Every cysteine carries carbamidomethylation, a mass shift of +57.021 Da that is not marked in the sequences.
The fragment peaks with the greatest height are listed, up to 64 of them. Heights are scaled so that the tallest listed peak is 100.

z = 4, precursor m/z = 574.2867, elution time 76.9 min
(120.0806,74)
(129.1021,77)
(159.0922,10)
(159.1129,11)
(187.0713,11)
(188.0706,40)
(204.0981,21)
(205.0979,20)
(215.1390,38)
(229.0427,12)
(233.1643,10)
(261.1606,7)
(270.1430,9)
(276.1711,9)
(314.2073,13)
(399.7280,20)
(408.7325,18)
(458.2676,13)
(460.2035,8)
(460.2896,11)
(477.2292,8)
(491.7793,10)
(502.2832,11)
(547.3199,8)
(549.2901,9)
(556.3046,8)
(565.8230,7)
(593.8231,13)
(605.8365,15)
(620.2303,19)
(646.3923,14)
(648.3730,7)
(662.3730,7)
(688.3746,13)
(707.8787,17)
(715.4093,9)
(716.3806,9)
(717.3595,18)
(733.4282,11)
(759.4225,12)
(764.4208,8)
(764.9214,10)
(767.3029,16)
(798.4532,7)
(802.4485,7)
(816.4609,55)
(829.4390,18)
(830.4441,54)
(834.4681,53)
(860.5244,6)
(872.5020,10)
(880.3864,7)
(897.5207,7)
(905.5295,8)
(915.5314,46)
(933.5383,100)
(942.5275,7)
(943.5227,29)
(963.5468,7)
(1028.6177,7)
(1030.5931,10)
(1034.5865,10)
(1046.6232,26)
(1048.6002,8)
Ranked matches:
1) KSEDCFILDHGKDGKIFVW: highly likely
Modified residues: only the fixed ones
Elemental formula: C105H156N26O30S
Theoretical neutral mass: 2293.1201 Da
Precursor mass error: -1.1 ppm
Intensity explained: 19%
Bonds covered: 6 of 18
Source protein: Gelsolin (GSN, P06396)
Taxon: Homo sapiens
Neutral mass: 2293.118 Da
Annotation:
y1	205.0979
y10++	593.8231
y12++	707.8787
y13++	764.4208
b4	460.2035
b5	620.2303
b6	767.3029
b7	880.3864
y14-NH3++	829.4390
imm. F	120.0806
imm. W	159.0922
y13++ isotope	764.9214

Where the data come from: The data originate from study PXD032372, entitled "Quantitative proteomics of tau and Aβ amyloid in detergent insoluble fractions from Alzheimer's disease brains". The sample was obtained from Homo sapiens. Experimental condition: material: frontal cortex; clinical group: Alzheimer's disease. Digested with Lys-N. Instrument used: Orbitrap Eclipse. Fragmentation used: HCD.